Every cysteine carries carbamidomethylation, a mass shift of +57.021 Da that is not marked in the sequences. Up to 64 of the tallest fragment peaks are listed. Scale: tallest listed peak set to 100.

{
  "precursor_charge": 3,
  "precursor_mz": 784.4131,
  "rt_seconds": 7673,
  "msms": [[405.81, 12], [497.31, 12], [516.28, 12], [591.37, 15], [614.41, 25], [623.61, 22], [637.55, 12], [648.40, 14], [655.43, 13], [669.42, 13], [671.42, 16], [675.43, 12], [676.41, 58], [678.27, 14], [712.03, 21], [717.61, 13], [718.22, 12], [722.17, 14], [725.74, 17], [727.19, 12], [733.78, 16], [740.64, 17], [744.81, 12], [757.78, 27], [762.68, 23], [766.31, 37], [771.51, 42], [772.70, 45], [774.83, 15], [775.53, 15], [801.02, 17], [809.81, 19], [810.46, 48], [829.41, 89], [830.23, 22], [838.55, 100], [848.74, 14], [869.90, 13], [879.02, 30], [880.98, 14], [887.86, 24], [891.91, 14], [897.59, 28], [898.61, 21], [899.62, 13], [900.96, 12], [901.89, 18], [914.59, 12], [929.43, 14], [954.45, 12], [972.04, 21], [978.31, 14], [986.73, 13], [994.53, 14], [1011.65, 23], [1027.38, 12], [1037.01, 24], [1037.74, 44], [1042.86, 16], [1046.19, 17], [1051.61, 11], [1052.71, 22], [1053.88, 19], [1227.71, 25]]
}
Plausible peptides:
1. LGGYDAVGPVLQGLNSPVNDLSR(+10) (confidence 0.99)
Theoretical neutral mass: 2350.2156 Da; Bonds covered: 9 of 22; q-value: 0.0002; From protein: Phosphate acetyltransferase (pta, P65862); Location: 286-308; Species: Staphylococcus aureus; Residues the ladder does not order: L1-V7, G8-V10, P17-V18, N19-R23
Interpreted peaks: y7 2+ = 405.81, y11 2+ = 591.37, y5 = 614.41, a7 = 648.40, y12 2+ = 655.43, b7 = 676.41, y13 2+ = 712.03, b16 2+ = 771.51, y7 = 810.46, y16 2+ = 838.55, y17-H2O 2+ = 879.02, y8 = 897.59, y9-NH3 = 994.53, y9 = 1011.65, b13 = 1227.71

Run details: The sample under study is from Staphylococcus aureus subsp. aureus str. Newman. Glass-bead lysis, TCEP reduction, iodoacetamide alkylation, tryptic in-solution digest, C18 ZipTip desalting; nanoLC (20 cm C18, 180 min acetonitrile gradient) on Orbitrap Elite/Velos Pro, full scan at 60,000 resolution, top-20 CID MS/MS in ion trap. The digesting enzyme was trypsin. The method of fragmentation was CID. Fragment masses are of low resolution, good to about 0.5 m/z.